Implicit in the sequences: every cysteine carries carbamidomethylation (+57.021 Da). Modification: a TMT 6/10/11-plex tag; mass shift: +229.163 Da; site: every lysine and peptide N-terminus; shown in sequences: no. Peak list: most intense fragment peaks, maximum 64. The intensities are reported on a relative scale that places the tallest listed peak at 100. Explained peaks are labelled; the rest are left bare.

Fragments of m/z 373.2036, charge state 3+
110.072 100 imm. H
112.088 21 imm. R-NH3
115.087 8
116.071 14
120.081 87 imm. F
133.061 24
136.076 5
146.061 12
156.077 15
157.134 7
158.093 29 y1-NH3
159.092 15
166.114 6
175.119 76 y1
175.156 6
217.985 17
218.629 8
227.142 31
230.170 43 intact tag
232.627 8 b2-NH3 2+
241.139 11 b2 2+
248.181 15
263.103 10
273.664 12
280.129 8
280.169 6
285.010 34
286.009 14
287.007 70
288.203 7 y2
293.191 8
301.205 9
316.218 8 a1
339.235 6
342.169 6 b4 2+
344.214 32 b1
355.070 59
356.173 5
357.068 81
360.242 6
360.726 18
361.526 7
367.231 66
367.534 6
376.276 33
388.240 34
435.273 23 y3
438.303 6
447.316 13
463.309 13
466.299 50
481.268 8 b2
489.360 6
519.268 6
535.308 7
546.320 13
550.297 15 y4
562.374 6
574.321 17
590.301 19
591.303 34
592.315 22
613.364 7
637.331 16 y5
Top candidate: NHSDFLR (99%)
Mods: only the fixed ones | Elemental formula: C46[13C]4H77N14[15N]O14 | Precursor error: +1.0 ppm | Matched intensity: 35% | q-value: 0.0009 | Taxon: Rattus norvegicus | Order not shown by the fragments: none

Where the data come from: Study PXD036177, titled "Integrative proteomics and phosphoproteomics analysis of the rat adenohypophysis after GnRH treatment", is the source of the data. Source organism: Rattus norvegicus. Experimental condition: material: adenohypophysis; multiplexed conditions: negative control and GnRH (gonadorelin) treated. Proteins were digested with trypsin. The fragmentation method was HCD, and the measurements were made on Q Exactive HF.